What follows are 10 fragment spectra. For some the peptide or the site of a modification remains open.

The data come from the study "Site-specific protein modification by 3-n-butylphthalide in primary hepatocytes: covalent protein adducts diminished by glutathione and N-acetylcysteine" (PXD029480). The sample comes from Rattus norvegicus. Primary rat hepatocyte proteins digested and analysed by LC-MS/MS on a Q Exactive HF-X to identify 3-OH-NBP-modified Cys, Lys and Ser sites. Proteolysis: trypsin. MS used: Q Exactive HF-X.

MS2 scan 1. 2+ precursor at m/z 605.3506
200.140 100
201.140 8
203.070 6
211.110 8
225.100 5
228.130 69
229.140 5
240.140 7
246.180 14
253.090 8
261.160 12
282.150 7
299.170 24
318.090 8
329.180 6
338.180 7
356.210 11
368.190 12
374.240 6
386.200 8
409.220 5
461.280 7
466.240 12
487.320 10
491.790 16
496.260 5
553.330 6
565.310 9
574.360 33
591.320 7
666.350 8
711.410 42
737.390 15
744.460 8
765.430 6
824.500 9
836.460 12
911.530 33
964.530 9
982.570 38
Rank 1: NLASIHSLQVK
Confidence in the match: very strong
Chemical formula: C53H92N16O16 | Backbone bonds with an ion: 8 of 10 | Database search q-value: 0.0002 | Protein match: Glycine N-acyltransferase (Glyat, Q5PQT3) | Protein positions: 117-127 | Protein's organism: Rattus norvegicus | Peptide ends: one end was not made by the enzyme
Peak assignments:
200.140  a2
211.110  b2-NH3
228.130  b2
246.180  y2
282.150  b3-NH3
299.170  b3
329.180  int(SLQ)
338.180  int(SIH)
356.210  y6++
368.190  b4-H2O
374.240  y3
386.200  b4
409.220  int(ASIH)
466.240  int(HSLQ)
487.320  y4
491.790  y9++
574.360  y5
711.410  y6
824.500  y7
836.460  b8
911.530  y8
964.530  b9
982.570  y9

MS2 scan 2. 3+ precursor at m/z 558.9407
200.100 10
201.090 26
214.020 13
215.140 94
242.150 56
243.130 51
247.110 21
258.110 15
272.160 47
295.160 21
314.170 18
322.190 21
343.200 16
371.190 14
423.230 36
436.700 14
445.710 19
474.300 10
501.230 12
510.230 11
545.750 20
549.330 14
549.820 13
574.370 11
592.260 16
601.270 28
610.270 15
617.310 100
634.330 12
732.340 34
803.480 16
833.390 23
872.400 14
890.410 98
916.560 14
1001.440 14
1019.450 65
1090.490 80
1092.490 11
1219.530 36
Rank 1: TLGALEAEGTDGHTFR
Confidence in the match: very strong
Chemical formula: C71H111N21O26 | Backbone bonds with an ion: 12 of 15 | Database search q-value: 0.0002 | Protein match: Ectonucleoside triphosphate diphosphohydrolase 5 (Entpd5, Q6P6S9) | Protein positions: 253-268 | Protein's organism: Rattus norvegicus | Peptide ends: one end was not made by the enzyme
Peak assignments:
215.140  b2
242.150  int(LGA)
258.110  int(AEG)
272.160  b3
314.170  int(ALE)
322.190  y2
343.200  b4
371.190  int(GALE)
423.230  y3
436.700  y8-H2O++
445.710  y8++
501.230  y9-H2O++
510.230  y9++
545.750  y10++
601.270  y11-H2O++
610.270  y11++
617.310  y5
732.340  y6
833.390  y7
872.400  y8-H2O
890.410  y8
1001.440  y9-H2O
1019.450  y9
1090.490  y10
1219.530  y11

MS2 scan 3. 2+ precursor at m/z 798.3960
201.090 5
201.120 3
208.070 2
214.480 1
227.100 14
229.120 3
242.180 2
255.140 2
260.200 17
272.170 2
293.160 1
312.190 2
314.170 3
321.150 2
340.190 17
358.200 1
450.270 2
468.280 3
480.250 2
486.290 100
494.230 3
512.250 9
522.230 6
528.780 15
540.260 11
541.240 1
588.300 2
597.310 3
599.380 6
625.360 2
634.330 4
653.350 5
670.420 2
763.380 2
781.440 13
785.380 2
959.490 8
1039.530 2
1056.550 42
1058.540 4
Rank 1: DISSHPPVEGAYAPR
Confidence in the match: very strong
Chemical formula: C70H106N20O23 | Backbone bonds with an ion: 7 of 14 | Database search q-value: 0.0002 | Protein match: Staphylococcal nuclease domain-containing protein 1 (Snd1, Q66X93) | Protein positions: 716-730 | Protein's organism: Rattus norvegicus | Peptide ends: one end was not made by the enzyme
Peak assignments:
201.120  a2
229.120  b2
272.170  y2
480.250  y9++
522.230  b5-H2O
528.780  y10++
588.300  y11-H2O++
597.310  y11++
634.330  y6
763.380  y7
959.490  y9
1039.530  y10-NH3
1056.550  y10

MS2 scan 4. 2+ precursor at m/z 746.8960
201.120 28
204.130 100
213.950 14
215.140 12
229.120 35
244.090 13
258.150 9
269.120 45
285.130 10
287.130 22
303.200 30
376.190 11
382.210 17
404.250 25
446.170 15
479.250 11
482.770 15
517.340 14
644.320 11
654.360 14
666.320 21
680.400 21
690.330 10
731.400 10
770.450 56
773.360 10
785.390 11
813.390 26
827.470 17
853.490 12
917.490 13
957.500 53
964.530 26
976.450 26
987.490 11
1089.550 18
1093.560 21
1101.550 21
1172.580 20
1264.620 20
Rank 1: NATLEHFYLTVGK
Confidence in the match: very strong
Chemical formula: C69H105N17O20 | Backbone bonds with an ion: 9 of 12 | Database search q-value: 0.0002 | Protein match: Ceramide synthase 2 (Cers2, Q3T1K1) | Protein positions: 81-93 | Protein's organism: Rattus norvegicus | Peptide ends: one end was not made by the enzyme
Peak assignments:
215.140  int(TL)
269.120  b3-H2O
287.130  b3
303.200  y3
382.210  b4-H2O
404.250  y4
482.770  y8++
517.340  y5
654.360  y11++
666.320  b6
680.400  y6
813.390  b7
827.470  y7
964.530  y8
976.450  b8
1089.550  b9
1093.560  y9
1172.580  b10-H2O

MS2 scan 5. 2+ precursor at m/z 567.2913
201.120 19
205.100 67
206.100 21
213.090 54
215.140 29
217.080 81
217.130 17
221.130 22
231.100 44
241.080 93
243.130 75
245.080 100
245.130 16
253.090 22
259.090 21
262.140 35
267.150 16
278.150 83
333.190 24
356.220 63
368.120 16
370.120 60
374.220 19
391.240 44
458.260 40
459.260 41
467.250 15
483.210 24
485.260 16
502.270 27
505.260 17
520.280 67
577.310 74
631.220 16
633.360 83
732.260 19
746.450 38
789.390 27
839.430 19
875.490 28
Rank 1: EEELLEIMK
Confidence in the match: very strong
Chemical formula: C49H84N10O18S | Backbone bonds with an ion: 6 of 8 | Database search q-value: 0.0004 | Protein match: Liver carboxylesterase 1F (Ces1f, Q64573) | Protein positions: 290-298 | Protein's organism: Rattus norvegicus | Peptide ends: one end was not made by the enzyme
Peak assignments:
231.100  a2
241.080  b2-H2O
259.090  b2
278.150  y2
356.220  int(ELL)
370.120  b3-H2O
391.240  y3
483.210  b4-H2O
485.260  int(EELL)
502.270  y4-H2O
520.280  y4
633.360  y5
746.450  y6
875.490  y7

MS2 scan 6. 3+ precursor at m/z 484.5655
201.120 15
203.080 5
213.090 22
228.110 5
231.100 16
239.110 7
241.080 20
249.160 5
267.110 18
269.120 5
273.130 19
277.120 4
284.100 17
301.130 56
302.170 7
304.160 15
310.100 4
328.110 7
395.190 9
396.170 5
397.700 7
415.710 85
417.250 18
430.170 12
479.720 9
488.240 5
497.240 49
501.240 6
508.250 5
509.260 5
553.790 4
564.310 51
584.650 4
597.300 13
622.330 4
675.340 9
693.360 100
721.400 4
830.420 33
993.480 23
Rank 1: EESIYHEFLER
Confidence in the match: very strong
Chemical formula: C65H94N16O22 | Backbone bonds with an ion: 8 of 10 | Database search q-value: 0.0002 | Protein match: Aldehyde dehydrogenase X, mitochondrial (Aldh1b1, Q66HF8) | Protein positions: 330-340 | Protein's organism: Rattus norvegicus | Peptide ends: one end was not made by the enzyme
Peak assignments:
231.100  a2
241.080  b2-H2O
267.110  int(HE)
277.120  int(EF)
301.130  int(YH)
304.160  y2
328.110  b3-H2O
415.710  y6++
417.250  y3
430.170  int(YHE)
488.240  y7-H2O++
497.240  y7++
553.790  y8++
564.310  y4
597.300  y9++
675.340  y5-H2O
693.360  y5
830.420  y6
993.480  y7

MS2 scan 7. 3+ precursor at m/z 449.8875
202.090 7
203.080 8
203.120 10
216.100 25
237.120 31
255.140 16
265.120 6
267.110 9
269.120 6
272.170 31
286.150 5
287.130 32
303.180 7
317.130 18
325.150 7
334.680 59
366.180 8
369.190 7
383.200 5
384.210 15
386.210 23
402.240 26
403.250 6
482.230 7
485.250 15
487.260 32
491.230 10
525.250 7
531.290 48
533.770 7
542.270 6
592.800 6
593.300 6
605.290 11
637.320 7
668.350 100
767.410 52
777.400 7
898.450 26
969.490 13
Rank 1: YTNAMVHEVQR
Confidence in the match: very strong
Chemical formula: C57H90N18O18S | Backbone bonds with an ion: 9 of 10 | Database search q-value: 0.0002 | Protein match: Cytochrome P450 2C13, male-specific (Cyp2c13, P20814) | Protein positions: 347-357 | Protein's organism: Rattus norvegicus | Peptide ends: one end was not made by the enzyme
Peak assignments:
216.100  int(TN)
237.120  a2
265.120  b2
267.110  int(HE)
286.150  y2-NH3
303.180  y2
317.130  int(NAM)
334.680  y5++
366.180  int(VHE)
384.210  y6++
402.240  y3
485.250  y8++
531.290  y4
542.270  y9++
592.800  y10++
593.300  y10++ 13C
668.350  y5
767.410  y6
898.450  y7
969.490  y8

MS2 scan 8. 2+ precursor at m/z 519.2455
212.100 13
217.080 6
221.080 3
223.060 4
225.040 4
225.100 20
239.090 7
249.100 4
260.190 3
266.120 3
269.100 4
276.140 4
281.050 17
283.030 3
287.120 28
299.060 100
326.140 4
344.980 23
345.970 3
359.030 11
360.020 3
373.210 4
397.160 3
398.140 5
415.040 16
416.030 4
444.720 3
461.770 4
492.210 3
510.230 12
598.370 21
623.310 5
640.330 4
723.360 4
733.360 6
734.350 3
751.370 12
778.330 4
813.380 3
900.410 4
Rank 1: HSVGELQHM
Confidence in the match: very strong
Chemical formula: C43H68N14O14S | Backbone bonds with an ion: 6 of 8 | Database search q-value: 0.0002 | Protein match: Carnitine O-palmitoyltransferase 2, mitochondrial (Cpt2, P18886) | Protein positions: 523-531 | Protein's organism: Rattus norvegicus | Peptide ends: one end was not made by the enzyme
Peak assignments:
225.100  b2
287.120  y2
444.720  b8++
510.230  b5
623.310  b6
733.360  b7-H2O
734.350  b7-NH3
751.370  b7
813.380  y7
900.410  y8

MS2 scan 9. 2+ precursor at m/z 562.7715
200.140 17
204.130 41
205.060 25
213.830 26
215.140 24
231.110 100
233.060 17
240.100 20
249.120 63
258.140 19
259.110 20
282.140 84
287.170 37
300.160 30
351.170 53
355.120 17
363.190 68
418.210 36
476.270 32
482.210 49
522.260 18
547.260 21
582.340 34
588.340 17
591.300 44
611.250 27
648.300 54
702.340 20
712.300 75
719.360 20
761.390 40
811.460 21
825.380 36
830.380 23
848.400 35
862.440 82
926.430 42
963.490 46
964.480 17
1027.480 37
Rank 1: PTTLTEMM[Oxidation]GK
Confidence in the match: moderate
Other candidates: PTTLTEM[Oxidation]MGK (very weak)
The fragments leave the site open.
Protein match: UDP-glucuronosyltransferase 2B1 (Ugt2b1, P09875) | Protein positions: 244-253 | Protein's organism: Rattus norvegicus
Peak assignments for the leading candidate:
287.170  y3-CH4SO
351.170  y3
418.210  y4-CH4SO
482.210  y4
611.250  y5
648.300  y6-CH4SO
712.300  y6
761.390  y7-CH4SO
825.380  y7
926.430  y8
1027.480  y9

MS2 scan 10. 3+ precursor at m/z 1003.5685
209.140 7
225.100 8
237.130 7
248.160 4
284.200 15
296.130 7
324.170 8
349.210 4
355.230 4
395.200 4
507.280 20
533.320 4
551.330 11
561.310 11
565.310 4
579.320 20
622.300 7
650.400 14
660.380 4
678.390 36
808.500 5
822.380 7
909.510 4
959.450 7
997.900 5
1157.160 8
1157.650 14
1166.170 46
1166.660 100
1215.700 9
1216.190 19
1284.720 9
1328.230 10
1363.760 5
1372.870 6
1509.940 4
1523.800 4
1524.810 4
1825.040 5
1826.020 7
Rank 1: GILASHVPTLQVLRPGLVVVHAEDGTTTK
Confidence in the match: strong
Chemical formula: C134H226N38O40 | Backbone bonds with an ion: 11 of 28 | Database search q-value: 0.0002 | Peptide ends: one end was not made by the enzyme
Peak assignments:
225.100  int(SH)
248.160  y2
284.200  b3
349.210  y3
355.230  b4
395.200  int(ASHV)
507.280  y5
551.330  a6
561.310  b6-H2O
579.320  b6
622.300  y6
650.400  a7
660.380  b7-H2O
678.390  b7
822.380  y8
959.450  y9
997.900  precursor-NH3+++
1157.160  y22-H2O++
1157.650  y22-NH3++
1166.170  y22++
1215.700  y23++
1523.800  y15
1524.810  y15 13C